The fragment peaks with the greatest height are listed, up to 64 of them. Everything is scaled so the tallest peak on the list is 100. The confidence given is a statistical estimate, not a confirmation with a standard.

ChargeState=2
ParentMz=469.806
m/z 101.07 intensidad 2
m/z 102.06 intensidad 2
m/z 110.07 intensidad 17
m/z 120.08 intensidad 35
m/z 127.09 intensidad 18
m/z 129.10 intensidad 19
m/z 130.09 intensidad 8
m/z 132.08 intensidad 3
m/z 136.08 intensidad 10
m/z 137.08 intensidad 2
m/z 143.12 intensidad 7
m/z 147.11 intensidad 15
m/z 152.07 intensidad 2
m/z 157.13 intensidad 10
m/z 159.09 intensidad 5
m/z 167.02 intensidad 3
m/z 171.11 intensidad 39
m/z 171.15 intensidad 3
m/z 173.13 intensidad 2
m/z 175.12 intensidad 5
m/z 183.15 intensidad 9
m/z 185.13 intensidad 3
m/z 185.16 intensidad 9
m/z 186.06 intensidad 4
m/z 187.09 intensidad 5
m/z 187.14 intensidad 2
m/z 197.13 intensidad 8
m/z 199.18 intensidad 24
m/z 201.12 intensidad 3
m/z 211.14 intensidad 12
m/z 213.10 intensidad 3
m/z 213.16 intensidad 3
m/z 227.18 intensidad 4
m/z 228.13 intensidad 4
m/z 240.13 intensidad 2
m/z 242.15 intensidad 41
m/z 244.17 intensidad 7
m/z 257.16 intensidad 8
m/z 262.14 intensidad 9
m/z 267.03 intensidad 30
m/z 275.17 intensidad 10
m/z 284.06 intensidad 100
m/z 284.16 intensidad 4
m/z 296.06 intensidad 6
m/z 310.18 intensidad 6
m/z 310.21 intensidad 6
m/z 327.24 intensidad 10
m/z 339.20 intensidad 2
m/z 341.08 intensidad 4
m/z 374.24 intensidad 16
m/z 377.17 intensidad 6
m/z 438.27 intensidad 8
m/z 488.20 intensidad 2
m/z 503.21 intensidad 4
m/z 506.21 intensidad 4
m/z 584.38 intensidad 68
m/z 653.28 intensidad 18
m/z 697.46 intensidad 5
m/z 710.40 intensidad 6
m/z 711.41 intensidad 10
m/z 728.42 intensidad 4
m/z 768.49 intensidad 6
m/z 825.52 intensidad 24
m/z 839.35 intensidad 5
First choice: LGALPIVQK
Probability correct: 0.99
PTMs: none; Monoisotopic mass: 937.5961 Da; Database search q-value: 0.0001; Protein match: Collagen alpha-1(XXII) chain isoform X1 (col22a1, A0AC58HX61); Taxon: Danio rerio
Peaks accounted for: 101.07 imm(Q), 129.10 y1-H2O, 130.09 y1-NH3, 143.12 a2, 147.11 y1, 171.11 b2, 242.15 b3, 244.17 y4++, 257.16 y2-H2O, 275.17 y2, 310.21 internal PIV, 339.20 internal GALP, 374.24 y3, 438.27 internal PIVQ, 584.38 y5, 697.46 y6, 768.49 y7, 825.52 y8

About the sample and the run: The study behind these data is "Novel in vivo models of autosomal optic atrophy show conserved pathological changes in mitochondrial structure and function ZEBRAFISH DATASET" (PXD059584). Taxon: Danio rerio. Sample details: material: larval heads. Proteins were cut into peptides with trypsin. The measurements were made on Q Exactive. Fragment peaks have been charge-reduced to 1+ wherever their charge could be determined.